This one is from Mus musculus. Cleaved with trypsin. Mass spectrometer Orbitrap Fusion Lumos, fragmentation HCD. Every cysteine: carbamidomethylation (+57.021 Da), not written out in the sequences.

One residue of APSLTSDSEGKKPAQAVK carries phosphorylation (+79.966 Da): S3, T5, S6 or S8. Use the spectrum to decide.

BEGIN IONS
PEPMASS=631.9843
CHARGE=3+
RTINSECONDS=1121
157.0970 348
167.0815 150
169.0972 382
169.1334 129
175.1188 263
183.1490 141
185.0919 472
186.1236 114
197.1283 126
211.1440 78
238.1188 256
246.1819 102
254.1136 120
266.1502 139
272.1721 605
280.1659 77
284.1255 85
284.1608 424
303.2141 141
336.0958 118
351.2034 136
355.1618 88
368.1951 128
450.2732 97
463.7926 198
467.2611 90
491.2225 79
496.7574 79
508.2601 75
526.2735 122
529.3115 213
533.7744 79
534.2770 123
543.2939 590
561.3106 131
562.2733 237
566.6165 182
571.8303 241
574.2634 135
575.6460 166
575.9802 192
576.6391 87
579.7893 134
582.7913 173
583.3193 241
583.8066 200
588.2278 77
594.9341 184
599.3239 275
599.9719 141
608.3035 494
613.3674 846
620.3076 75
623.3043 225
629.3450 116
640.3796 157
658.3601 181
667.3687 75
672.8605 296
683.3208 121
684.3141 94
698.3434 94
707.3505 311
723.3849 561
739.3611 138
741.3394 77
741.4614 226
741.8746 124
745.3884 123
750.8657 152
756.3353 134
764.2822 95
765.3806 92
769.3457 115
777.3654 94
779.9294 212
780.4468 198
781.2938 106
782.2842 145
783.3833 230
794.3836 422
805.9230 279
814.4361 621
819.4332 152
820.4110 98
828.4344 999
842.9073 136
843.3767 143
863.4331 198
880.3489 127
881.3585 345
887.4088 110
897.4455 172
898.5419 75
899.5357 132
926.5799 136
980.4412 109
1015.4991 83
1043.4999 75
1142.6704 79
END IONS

The modified residue is S3: APS[+79.9663]LTSDSEGKKPAQAVK. ion(s): b3 at 336.0958, y14^2 at 723.3849 and y15^2 at 779.9294 | fits: S3 | does not fit: T5. The observation of y13^2 at 672.8605, y14^2 at 723.3849 and y15^2 at 779.9294 is consistent with S3 and inconsistent with S6. A fit to y11^2 at 571.8303, y13^2 at 672.8605 and y14^2 at 723.3849 is obtained with S3 and not with S8.

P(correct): 99%
Identified fragments:
- 613.3674: y6
- 814.4361: y16-H3PO4^2
- 723.3849: y14^2
- 608.3035: y17^3
- 169.0972: b2
- 672.8605: y13^2
- 599.3239: prec-H3PO4^3
- 238.1188: b3-H3PO4
- 571.8303: y11^2
- 741.4614: y7
- 779.9294: y15^2
- 463.7926: y9^2
- 863.4331: y16^2
- 351.2034: b4-H3PO4
- 926.5799: y9
- 368.1951: internal PAQA
- 336.0958: b3
- 629.3450: y12^2
- 246.1819: y2
- 467.2611: internal PAQAV
- 741.3394: b8-H3PO4